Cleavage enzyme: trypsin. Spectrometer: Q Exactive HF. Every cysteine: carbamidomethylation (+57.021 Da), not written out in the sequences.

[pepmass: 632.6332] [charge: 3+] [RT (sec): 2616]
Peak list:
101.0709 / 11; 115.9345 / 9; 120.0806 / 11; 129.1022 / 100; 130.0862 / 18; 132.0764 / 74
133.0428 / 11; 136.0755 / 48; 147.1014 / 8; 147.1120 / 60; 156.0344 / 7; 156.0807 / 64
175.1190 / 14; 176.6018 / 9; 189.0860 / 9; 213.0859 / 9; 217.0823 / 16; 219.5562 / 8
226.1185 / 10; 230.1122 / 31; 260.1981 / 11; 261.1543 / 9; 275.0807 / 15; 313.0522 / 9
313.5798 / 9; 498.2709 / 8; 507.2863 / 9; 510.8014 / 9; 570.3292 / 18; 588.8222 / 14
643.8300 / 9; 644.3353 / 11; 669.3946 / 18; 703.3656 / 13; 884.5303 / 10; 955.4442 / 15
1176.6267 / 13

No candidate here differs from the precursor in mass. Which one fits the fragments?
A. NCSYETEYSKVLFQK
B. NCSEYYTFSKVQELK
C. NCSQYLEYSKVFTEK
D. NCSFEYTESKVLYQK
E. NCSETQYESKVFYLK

NCSETQYESKVFYLK, candidate E. The counts of b and y ions that match are 2 for A, 4 for B, 2 for C, 2 for D and 10 for E.

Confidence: 0.99
Peak assignments:
Imm-Q 101.0709
Imm-F 120.0806
y1-H2O 129.1022
y1-NH3 130.0862
Imm-C(cam) 133.0428
Imm-Y 136.0755
y1 147.1120
y2 260.1981
b2 275.0807
y8++ 507.2863
y4 570.3292
y9++ 588.8222
y10-H2O++ 643.8300
y10-NH3++ 644.3353
y5 669.3946
y11++ 703.3656
y7 884.5303
y9 1176.6267